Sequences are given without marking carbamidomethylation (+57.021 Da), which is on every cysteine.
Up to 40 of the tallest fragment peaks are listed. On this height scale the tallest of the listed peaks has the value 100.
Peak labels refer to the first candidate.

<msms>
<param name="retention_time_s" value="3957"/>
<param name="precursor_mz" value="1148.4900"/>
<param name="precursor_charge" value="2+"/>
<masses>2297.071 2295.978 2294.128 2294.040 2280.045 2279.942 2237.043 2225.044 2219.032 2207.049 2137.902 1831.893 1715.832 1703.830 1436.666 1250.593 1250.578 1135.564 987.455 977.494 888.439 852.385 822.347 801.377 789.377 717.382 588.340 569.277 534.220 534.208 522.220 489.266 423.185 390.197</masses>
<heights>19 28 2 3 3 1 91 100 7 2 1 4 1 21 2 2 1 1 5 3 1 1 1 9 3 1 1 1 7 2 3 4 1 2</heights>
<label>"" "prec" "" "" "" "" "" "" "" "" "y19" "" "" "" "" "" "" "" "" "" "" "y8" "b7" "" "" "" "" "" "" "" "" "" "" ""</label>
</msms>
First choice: SAFCELNYTSEAADGSMDISK
Reliability: 60%

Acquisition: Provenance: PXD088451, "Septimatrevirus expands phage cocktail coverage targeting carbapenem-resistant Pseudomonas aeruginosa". Proteins were cut into peptides with trypsin. Recorded on timsTOF HT.